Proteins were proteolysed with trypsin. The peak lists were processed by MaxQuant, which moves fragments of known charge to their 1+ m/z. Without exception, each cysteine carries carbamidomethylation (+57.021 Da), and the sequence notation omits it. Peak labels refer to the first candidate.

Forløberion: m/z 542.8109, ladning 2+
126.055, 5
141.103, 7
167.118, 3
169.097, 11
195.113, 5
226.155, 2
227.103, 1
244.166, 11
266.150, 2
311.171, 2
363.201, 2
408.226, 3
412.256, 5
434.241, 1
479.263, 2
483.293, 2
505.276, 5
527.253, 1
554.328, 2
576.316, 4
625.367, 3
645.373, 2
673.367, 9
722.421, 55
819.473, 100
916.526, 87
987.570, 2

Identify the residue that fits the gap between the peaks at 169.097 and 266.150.
Subtraction gives 97.053, which matches the residue mass of proline (P) (97.053).

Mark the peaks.
mz,ion
244.166,y2
412.256,y4
483.293,y5
554.328,y6
625.367,y7
722.421,y8
819.473,y9
916.526,y10
987.570,y11
169.097,b2
266.150,b3
363.201,b4
673.367,b8
226.155,y2-H2O
141.103,a2
645.373,a8
167.118,int PP-CO
195.113,int PP
311.171,int PAAA
408.226,int PPAAA
434.241,int PPPAA
479.263,int PAAAPA
505.276,int PPPAAA

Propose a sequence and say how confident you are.
PAPPPAAAPAPK
Estimated confidence: very strong, 99%

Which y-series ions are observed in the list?
y2, y4, y5, y6, y7, y8, y9, y10 and y11.

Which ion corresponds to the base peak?
m/z: 819.473 | Ion: y9 | Description: the last 9 residues (PPAAAPAPK), charge 1+

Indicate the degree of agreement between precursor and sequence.
The calculated m/z is 542.8111, so the error is -0.4 ppm.